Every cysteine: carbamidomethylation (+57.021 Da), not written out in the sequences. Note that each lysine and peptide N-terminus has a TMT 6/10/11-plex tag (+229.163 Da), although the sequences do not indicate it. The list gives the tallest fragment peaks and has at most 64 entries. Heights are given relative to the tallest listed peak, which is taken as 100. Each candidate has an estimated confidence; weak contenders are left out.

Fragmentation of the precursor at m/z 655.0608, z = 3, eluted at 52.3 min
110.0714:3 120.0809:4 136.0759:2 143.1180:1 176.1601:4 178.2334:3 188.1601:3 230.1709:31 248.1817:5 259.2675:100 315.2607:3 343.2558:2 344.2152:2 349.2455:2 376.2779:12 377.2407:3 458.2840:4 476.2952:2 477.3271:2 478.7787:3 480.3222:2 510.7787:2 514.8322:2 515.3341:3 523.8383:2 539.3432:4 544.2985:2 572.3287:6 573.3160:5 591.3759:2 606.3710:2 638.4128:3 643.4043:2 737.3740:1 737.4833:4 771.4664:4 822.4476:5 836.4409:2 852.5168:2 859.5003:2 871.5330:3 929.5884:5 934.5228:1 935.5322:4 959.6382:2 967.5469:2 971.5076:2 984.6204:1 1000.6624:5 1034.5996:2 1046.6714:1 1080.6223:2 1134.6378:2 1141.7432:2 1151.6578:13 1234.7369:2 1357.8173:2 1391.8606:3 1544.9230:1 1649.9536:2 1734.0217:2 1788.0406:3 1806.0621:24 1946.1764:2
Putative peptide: NLDKVISEETK
Certainty: 90%
Modifications: only the fixed ones | Formula: C78[13C]12H154N17[15N]3O27 | Precursor error: -0.0 ppm | Explained intensity: 24% | Bond coverage: 8 of 10 | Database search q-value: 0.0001 | Protein match: Cell shape-determining protein MreB (mreB, Q01465) | Protein positions: 295-305 | Observed mass: 1962.161 Da
Fragment matches: 230.1709 is tag ion, 344.2152 is b1, 376.2779 is y1, 477.3271 is y2, 514.8322 is b5 2+, 572.3287 is b3, 606.3710 is y3, 822.4476 is y5, 929.5884 is b4, 935.5322 is y6, 1034.5996 is y7, 1141.7432 is b6, 1357.8173 is b8, 1391.8606 is y8

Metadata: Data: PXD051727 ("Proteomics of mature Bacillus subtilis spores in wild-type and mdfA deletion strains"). Material from Bacillus subtilis PY79 was analysed. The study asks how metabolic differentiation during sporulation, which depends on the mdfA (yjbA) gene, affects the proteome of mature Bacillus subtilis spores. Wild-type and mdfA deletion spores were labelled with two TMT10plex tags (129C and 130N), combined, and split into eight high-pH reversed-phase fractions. Recorded for this sample: strain: PY79; material: mature spores; extract: high pH reversed-phase peptide fraction; fraction: 4. Protease: trypsin. Tandem mass spectra were obtained on Orbitrap Fusion.